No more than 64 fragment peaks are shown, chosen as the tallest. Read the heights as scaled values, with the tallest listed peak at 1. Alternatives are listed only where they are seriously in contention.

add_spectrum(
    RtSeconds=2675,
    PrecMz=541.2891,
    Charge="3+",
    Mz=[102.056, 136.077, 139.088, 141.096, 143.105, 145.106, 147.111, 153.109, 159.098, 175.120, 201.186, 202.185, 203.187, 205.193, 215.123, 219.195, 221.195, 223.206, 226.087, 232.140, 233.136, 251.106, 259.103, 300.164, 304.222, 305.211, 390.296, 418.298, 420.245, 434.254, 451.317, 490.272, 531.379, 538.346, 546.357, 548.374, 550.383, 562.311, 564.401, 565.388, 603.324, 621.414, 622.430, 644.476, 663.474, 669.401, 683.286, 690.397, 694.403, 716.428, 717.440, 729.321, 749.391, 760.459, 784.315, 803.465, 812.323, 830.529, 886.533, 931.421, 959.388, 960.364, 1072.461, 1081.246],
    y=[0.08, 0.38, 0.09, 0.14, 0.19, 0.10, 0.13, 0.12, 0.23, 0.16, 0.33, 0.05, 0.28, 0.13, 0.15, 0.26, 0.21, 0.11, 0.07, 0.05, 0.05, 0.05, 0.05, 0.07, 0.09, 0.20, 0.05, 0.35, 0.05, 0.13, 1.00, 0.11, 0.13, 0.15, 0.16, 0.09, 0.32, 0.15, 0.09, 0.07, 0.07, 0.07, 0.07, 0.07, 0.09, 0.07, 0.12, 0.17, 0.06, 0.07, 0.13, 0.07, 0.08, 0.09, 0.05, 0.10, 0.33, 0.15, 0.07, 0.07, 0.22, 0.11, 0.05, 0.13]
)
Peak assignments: {"y1 +K[+304.2054]": 451.317, "y2 +V": 550.383, "y3 +L": 663.474, "b3 +[+304.2054]-NC[+45.9877]D": 683.286, "b4 +E": 812.323, "b5 +F": 959.388, "b6 +L": 1072.461, "imm. E": 102.056, "tag ion": 305.211}
Best candidate: [+304.2054]-NC[+45.9877]DEFLVK[+304.2054] (near certain, 98%)
Elemental formula: C57[13C]14H116N16[15N]2O20S2; Matched intensity: 26%; Bonds covered: 5 of 7; From protein: Cytoplasmic aconitate hydratase (ACO1, P21399); Protein's organism: Homo sapiens; Neutral mass: 1620.845 Da; Stretches of unproven order: N1-D3

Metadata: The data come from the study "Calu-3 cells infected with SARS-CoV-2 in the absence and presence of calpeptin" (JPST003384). The origin of the sample is Homo sapiens. Recorded for this sample: strain: Calu-3; material: cells. Enzyme: trypsin. Data were collected on TripleTOF 5600.